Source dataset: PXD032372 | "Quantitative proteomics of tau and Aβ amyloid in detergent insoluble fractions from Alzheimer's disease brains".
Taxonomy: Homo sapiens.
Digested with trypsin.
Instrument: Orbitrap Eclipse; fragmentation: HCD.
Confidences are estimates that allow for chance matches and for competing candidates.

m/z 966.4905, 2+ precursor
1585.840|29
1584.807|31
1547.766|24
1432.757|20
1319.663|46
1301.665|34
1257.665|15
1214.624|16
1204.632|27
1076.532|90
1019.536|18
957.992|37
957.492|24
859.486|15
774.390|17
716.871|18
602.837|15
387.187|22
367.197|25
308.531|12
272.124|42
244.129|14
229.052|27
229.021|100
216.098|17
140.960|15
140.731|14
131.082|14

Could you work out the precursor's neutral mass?
From (m/z − 1.00728) × 2 we get 1930.966 Da.

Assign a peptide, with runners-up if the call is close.
1. [Acetyl]-AGTLDLDKGC[Carbamidomethyl]TVEELLR (0.99)

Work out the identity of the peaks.
244.129	a3
272.124	b3
367.197	b4-H2O
387.187	internal-GTLD
716.871	y12++
774.390	y13++
859.486	y7
957.492	p-H2O++
957.992	p-H2O++ iso1
1076.532	y9
1204.632	y10
1301.665	y11-H2O
1319.663	y11
1432.757	y12
1547.766	y13

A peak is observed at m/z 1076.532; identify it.
m/z 1076.532 is due to y9, that is, the last 9 residues (GCTVEELLR), charge 1+.

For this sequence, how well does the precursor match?
Against the calculated m/z of 966.4908, the error is -0.3 ppm.

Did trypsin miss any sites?
No cut occurred after K8, so the count is 1.

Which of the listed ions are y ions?
y7, y9, y10, y11, y12 and y13.